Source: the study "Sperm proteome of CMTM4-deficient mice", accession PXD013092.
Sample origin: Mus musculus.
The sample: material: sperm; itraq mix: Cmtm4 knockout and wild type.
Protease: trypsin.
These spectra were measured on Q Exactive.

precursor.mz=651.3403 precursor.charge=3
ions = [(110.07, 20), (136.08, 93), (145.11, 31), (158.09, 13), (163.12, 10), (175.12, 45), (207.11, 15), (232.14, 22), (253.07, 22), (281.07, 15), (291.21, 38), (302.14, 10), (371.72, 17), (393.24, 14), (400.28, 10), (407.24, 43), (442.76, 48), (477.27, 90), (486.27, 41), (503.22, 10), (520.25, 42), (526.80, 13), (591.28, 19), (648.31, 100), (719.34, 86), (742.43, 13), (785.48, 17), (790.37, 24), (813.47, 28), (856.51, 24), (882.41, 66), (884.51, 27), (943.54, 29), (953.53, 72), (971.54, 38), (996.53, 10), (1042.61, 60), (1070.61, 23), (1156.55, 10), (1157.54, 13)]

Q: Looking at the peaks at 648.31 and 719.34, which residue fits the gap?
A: Subtraction gives 71.03, which matches the residue mass of alanine (A) (71.04).

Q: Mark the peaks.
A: y(8) = 648.31; Imm-Y = 136.08; b(9)-18^2+ = 477.27; y(9) = 719.34; b(9)-18 = 953.53; y(10) = 882.41; a(10) = 1042.61; b(8)^2+ = 442.76; y(1) = 175.12; b(7)^2+ = 407.24; y(6) = 520.25; b(9)^2+ = 486.27; b(9) = 971.54; tag ion = 145.11; a(9) = 943.54; b(7) = 813.47; b(8) = 884.51; a(8) = 856.51; b(10) = 1070.61; y(7) = 591.28; b(6)^2+ = 371.72; a(7) = 785.48; y(1)-17 = 158.09; b(10)-18^2+ = 526.80; b(6) = 742.43; y(3)-17 = 302.14; b(2) = 400.28; y(6)-17 = 503.22

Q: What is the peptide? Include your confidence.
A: [iTRAQ4plex]-VRPASSAASVYAGAGGSGSR
Estimated probability: 0.99

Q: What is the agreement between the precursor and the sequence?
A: With a calculated m/z of 651.3404, the error comes to -0.1 ppm.

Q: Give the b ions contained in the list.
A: b2, b6, b7, b8, b9 and b10.

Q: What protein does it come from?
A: Keratin, type I cytoskeletal 18 (Krt18, P05784), residues 27 to 46.

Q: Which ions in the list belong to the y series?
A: y1, y6, y7, y8, y9 and y10.